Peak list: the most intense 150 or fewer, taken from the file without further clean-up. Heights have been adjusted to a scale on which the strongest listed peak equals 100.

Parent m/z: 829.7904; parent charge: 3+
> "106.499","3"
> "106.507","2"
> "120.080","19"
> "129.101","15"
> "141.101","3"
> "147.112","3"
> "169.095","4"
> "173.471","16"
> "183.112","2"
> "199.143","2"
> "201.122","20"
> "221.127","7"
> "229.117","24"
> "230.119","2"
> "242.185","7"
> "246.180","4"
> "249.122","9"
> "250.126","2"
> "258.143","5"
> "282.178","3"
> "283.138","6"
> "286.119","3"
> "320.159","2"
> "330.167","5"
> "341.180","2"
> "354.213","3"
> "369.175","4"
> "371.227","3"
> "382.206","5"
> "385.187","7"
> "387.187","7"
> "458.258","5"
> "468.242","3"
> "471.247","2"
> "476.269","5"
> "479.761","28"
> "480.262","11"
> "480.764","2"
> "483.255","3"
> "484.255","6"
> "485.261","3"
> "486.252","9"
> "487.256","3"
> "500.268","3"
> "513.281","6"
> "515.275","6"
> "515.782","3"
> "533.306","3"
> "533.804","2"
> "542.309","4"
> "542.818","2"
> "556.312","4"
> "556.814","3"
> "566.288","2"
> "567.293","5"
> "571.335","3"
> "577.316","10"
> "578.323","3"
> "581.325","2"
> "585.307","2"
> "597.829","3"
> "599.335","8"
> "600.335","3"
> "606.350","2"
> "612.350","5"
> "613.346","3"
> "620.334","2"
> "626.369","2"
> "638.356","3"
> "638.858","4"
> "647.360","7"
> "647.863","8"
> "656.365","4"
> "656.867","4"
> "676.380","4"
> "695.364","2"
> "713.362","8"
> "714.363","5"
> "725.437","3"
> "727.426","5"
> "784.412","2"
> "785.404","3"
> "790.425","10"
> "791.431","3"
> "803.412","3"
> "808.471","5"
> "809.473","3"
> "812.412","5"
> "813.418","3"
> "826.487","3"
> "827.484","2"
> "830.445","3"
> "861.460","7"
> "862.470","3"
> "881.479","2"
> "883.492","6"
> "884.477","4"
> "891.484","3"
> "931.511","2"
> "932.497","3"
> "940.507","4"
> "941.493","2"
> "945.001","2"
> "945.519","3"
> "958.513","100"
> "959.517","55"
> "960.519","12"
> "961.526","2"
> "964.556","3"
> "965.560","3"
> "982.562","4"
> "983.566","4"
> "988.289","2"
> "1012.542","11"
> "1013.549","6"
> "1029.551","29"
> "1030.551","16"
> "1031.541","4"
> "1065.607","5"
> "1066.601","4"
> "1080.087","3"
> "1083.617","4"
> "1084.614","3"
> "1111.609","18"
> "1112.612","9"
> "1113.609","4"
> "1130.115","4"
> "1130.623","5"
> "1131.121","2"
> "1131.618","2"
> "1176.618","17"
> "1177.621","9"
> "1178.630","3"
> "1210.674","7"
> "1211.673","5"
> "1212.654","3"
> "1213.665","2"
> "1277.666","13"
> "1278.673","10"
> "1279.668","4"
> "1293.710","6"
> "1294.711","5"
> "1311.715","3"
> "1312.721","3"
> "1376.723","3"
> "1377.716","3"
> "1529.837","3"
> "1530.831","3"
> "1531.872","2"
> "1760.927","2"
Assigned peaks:
147.112 → y1 +K
246.180 → y2 +V
476.269 → y4 +TE
577.316 → y5 +T
676.380 → y6 +V
790.425 → y7 +N
861.460 → y8 +A
958.513 → y9 +P
479.761 → y9(2+)
1029.551 → y10 +A
515.275 → y10(2+)
1176.618 → y11 +F
1277.666 → y12 +T
1376.723 → y13 +V
1760.927 → y17
945.001 → y18(2+) +K
1130.115 → y22(2+)
229.117 → b2 +VE
330.167 → b3 +T
387.187 → b4 +G
486.252 → b5 +V
599.335 → b6 +L
727.426 → b7 +K
1012.542 → b10 +PGM
1111.609 → b11 +V
556.312 → b11(2+)
1210.674 → b12 +V
1311.715 → b13 +T
656.365 → b13(2+)
1529.837 → b15 +FA
129.101 → y1-18
458.258 → y4-18
940.507 → y9-18
941.493 → y9-17
471.247 → y9-17(2+)
369.175 → b4-18
468.242 → b5-18
581.325 → b6-18
1293.710 → b13-18
647.360 → b13-18(2+)
201.122 → a2
1083.617 → a11
141.101 → int AP-28
169.095 → int AP
199.143 → int VV
221.127 → int TF-28
242.185 → int LK
249.122 → int TF
258.143 → int TGV
283.138 → int PAN
286.119 → int PGM
320.159 → int TFA
371.227 → int TGVL
382.206 → int PANV
385.187 → int PGMV
483.255 → int PANVT
484.255 → int PGMVV
585.307 → int PGMVVT
120.080 → imm(F)
230.119 → b2 M+1
250.126 → int TF M+1
480.262 → y9(2+) M+1
480.764 → y9(2+) M+2
485.261 → int PGMVV M+1
487.256 → b5 M+1
556.814 → b11(2+) M+1
578.323 → y5 M+1
600.335 → b6 M+1
647.863 → b13-18(2+) M+1
656.867 → b13(2+) M+1
791.431 → y7 M+1
862.470 → y8 M+1
959.517 → y9 M+1
960.519 → y9 M+2
961.526 → y9 M+3
1013.549 → b10 M+1
1030.551 → y10 M+1
1084.614 → a11 M+1
1112.612 → b11 M+1
1113.609 → b11 M+2
1130.623 → y22(2+) M+1
1131.121 → y22(2+) M+2
1131.618 → y22(2+) M+3
1177.621 → y11 M+1
1178.630 → y11 M+2
1211.673 → b12 M+1
1278.673 → y12 M+1
1279.668 → y12 M+2
1294.711 → b13-18 M+1
1312.721 → b13 M+1
1377.716 → y13 M+1
1530.831 → b15 M+1
Leading candidate: VETGVLKPGMVVTFAPANVTTEVK, probability 99%
Modified residues: none
Formula: C112H187N27O34S
Calculated monoisotopic mass: 2486.3454 Da
Error: +1.6 ppm
Bond coverage: 19 of 23
Protein match: Elongation factor 1-alpha (ROHU_020751, A0A498N372)
Residues: 267-290
Species: Labeo rohita

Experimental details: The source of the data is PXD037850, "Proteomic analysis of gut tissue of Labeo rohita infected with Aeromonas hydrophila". The sample material stems from Labeo rohita. Sample details: material: intestine tissue; treatment: vehicle (PBS injection); time: 48 hours post infection. enzyme=trypsin. Instrument: Orbitrap Fusion; fragmentation: HCD.